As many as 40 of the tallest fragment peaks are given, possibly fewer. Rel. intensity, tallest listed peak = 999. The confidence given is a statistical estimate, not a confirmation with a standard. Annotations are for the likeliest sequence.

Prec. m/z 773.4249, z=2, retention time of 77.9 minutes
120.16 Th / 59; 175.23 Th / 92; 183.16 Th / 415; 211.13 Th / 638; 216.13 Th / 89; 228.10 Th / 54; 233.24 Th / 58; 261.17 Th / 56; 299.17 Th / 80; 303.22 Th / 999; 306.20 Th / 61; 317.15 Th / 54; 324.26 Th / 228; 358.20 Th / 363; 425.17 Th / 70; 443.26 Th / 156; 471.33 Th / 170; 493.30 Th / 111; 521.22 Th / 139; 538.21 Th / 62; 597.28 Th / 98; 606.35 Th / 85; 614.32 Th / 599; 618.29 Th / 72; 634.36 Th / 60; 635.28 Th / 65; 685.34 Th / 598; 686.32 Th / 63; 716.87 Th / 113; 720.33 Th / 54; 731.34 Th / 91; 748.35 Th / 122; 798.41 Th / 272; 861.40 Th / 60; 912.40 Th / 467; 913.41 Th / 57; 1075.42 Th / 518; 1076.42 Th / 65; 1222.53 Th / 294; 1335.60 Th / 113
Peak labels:
| m/z | ion |
|---|---|
| 120.16 | imm F |
| 175.23 | y_1+ |
| 183.16 | a_2+ |
| 211.13 | b_2+ |
| 303.22 | y_2+ |
| 306.20 | b_3-H2O+ |
| 324.26 | b_3+ |
| 443.26 | a_4+ |
| 471.33 | b_4+ |
| 538.21 | y_9++ |
| 597.28 | y_5-NH3+ |
| 606.35 | a_5+ |
| 614.32 | y_5+ |
| 634.36 | b_5+ |
| 685.34 | y_6+ |
| 686.32 | y_6+ isotope |
| 716.87 | y_12++ |
| 720.33 | a_6+ |
| 731.34 | b_6-NH3+ |
| 748.35 | b_6+ |
| 798.41 | y_7+ |
| 861.40 | b_7+ |
| 912.40 | y_8+ |
| 913.41 | y_8+ isotope |
| 1075.42 | y_9+ |
| 1076.42 | y_9+ isotope |
| 1222.53 | y_10+ |
| 1335.60 | y_11+ |
Proposed sequence: LPLFYNLAPVDQR
Chance of being right: 99%
Other contenders: none found
PTMs: none
Calculated monoisotopic mass: 1544.8351 Da
Mass error: +0.1 ppm
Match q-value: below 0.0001
Observed mass: 1544.835 Da
Order taken from the database: P9-D11

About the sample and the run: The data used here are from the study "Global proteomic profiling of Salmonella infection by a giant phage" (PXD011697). The specimen is from Salmonella phage SPN3US. Sample conditions: material: cells; medium: M9CA medium with glucose. Cleaved with trypsin. Acquisition instrument: Orbitrap Fusion Lumos. Expect fragment mass errors of up to 0.5 m/z.